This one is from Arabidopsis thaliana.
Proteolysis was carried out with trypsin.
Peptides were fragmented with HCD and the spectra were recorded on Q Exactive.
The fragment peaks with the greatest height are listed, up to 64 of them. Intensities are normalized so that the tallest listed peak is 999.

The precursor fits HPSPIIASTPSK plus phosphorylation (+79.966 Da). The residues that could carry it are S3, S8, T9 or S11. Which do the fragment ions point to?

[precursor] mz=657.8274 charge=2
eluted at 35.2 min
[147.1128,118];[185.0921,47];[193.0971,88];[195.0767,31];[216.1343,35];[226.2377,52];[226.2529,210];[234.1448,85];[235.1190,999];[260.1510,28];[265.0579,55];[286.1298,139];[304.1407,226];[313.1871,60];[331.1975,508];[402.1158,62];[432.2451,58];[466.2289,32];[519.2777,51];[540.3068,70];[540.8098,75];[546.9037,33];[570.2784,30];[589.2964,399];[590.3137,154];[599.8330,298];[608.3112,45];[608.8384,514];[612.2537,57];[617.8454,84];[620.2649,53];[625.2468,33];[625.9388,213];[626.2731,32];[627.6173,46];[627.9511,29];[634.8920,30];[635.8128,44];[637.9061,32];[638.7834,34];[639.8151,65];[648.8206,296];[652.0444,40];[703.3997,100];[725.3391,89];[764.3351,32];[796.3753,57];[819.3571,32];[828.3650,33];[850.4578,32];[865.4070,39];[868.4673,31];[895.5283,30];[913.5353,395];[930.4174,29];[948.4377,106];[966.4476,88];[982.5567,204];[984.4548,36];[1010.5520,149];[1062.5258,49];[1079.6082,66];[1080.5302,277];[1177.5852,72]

What is seen for y6+ at 590.3137, y7+ at 703.3997 and y9+ at 913.5353 fits S3 and does not fit S8. The observation of y6+ at 590.3137, y7+ at 703.3997 and y9+ at 913.5353 is consistent with S3 and inconsistent with T9. It is S3, and not S11, that fits y3+ at 331.1975, y6+ at 590.3137 and y9+ at 913.5353. The residue carrying it is S3: HPS(+79.97)PIIASTPSK.

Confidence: near certain, 99%
Peak labels: y1+ = 147.1128; int PS = 185.0921; y2-H2O+ = 216.1343; y2+ = 234.1448; b2+ = 235.1190; int PS(+79.97) = 265.0579; b3-H3PO4+ = 304.1407; y3-H2O+ = 313.1871; y3+ = 331.1975; b3+ = 402.1158; y4+ = 432.2451; y5+ = 519.2777; y11-H3PO4++ = 540.3068; y11-H3PO4++ iso1 = 540.8098; y11++ = 589.2964; y6+ = 590.3137; prec-H3PO4++ = 608.8384; b5+ = 612.2537; prec-H2O++ = 648.8206; y7+ = 703.3997; b6+ = 725.3391; b7+ = 796.3753; y9-H2O+ = 895.5283; y9+ = 913.5353; b9-H2O+ = 966.4476; y10-H3PO4+ = 982.5567; b9+ = 984.4548; y10-H2O+ = 1062.5258; y11-H3PO4+ = 1079.6082; y10+ = 1080.5302; y11+ = 1177.5852